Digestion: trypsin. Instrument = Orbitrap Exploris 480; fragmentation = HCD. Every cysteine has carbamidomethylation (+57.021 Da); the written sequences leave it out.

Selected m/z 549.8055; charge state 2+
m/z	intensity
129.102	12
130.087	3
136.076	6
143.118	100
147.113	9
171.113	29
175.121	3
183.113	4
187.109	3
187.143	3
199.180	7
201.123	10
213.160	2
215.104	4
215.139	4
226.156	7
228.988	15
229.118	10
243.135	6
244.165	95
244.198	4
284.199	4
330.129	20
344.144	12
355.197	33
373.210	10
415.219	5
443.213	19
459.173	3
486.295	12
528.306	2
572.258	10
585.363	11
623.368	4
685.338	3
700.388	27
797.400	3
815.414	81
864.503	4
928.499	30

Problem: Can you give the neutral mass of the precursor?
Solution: 1097.596 Da, from (m/z − 1.00728) × 2.

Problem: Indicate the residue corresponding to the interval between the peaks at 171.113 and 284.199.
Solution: The gap comes to 113.086. The residue that fits is leucine or isoleucine (L/I), residue mass 113.084.

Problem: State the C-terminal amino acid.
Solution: Residue: lysine (K).

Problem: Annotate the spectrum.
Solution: 147.113 -> y1 +K, 244.165 -> y2 +P, 373.210 -> y3 +E, 486.295 -> y4 +I, 585.363 -> y5 +V, 700.388 -> y6 +D, 815.414 -> y7 +D, 928.499 -> y8 +I, 171.113 -> b2 +GL, 284.199 -> b3 +I, 129.102 -> y1-H2O, 130.087 -> y1-NH3, 226.156 -> y2-H2O, 355.197 -> y3-H2O, 797.400 -> y7-H2O, 143.118 -> a2, 187.109 -> int(DV-CO), 201.123 -> int(ID-CO), 213.160 -> int(VI), 215.104 -> int(DV), 215.139 -> int(IE-CO), 229.118 -> int(ID), 243.135 -> int(IE), 330.129 -> int(DDV), 344.144 -> int(IDD), 443.213 -> int(IDDV)

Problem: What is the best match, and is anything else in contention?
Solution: GLIDDVIEPK, probability 0.99